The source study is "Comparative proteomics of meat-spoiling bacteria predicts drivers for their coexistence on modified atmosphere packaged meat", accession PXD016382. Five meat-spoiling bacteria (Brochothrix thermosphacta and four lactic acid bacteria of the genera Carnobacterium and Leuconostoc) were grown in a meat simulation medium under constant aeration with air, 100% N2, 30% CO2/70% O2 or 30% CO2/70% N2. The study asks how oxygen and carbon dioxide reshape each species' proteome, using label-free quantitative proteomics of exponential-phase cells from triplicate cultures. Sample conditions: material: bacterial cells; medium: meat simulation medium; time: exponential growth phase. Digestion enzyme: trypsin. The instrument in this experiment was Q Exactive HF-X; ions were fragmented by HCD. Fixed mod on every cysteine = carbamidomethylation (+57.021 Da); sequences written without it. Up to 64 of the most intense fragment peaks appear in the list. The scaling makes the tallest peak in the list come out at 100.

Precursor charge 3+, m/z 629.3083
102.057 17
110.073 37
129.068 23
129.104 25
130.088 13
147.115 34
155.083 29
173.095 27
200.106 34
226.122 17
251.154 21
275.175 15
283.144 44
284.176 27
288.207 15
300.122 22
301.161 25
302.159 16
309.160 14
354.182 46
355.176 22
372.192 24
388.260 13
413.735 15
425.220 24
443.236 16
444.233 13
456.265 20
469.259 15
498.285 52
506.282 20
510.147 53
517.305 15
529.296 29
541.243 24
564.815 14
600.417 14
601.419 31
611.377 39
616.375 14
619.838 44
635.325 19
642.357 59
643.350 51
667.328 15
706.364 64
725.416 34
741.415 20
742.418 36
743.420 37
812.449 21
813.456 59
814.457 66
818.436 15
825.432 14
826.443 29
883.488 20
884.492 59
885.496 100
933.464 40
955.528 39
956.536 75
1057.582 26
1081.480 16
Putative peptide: HLTSNNNENGVAEAIM[+15.9949]R (0.90)
Molecular formula: C75H124N26O29S | Calculated monoisotopic mass: 1884.8748 Da | Precursor error: +15.0 ppm | Bonds covered: 6 of 16 | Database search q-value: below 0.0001
Fragment ions: y6+ at 706.36; imm H at 110.07; b10++ at 541.24; b2+ at 251.15; y4+ at 506.28; y5+ at 635.33; imm E at 102.06; b10+ at 1081.48; b6+ at 667.33; y5-H2O++ at 309.16
Likely interfering peptide: AGATAAAVWTAHK, charge 2, m/z 627.84; its peaks: b2+ at 129.07; y1+ at 147.12; b3+ at 200.11; y2+ at 284.18; b5+ at 372.19; y4+ at 456.27; y6+ at 741.42; y7+ at 812.45; y8+ at 883.49